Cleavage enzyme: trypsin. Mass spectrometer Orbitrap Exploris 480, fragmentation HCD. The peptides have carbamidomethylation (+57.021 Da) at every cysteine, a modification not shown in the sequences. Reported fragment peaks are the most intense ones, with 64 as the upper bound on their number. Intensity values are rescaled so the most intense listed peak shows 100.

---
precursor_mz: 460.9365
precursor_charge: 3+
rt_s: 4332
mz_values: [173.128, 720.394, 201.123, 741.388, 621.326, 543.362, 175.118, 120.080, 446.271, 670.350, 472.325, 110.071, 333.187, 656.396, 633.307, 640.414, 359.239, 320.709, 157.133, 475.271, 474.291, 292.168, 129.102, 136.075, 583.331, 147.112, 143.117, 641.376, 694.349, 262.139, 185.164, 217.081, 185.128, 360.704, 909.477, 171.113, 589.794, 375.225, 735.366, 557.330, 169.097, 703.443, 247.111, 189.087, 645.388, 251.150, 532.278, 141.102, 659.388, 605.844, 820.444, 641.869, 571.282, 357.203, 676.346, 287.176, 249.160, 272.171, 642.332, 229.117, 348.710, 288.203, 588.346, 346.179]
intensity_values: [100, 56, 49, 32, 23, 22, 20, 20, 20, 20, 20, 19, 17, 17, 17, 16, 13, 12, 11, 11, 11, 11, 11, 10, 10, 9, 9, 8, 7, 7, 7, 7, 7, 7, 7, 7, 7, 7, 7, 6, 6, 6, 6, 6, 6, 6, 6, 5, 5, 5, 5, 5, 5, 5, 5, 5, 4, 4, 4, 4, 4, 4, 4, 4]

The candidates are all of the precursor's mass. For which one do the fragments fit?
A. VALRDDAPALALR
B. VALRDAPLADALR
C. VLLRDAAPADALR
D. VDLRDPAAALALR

A fits best. Matched ions (b and y): 12 for A, 6 for B, 5 for C and 7 for D.

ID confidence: 99%
Interpreted peaks:
a2: 143.117
b2: 171.113
y1: 175.118
y2: 288.203
y6++: 320.709
y3: 359.239
y4: 472.325
y5: 543.362
y11++: 605.844
y6: 640.414
b6: 670.350
b7: 741.388
b9: 909.477
Likely co-fragmented peptide: SLVM[+15.9949]VLDK (2+), giving y1 147.112, b2 201.123, y2 262.139, y3 375.225, y4 474.291, y5 621.326, y6 720.394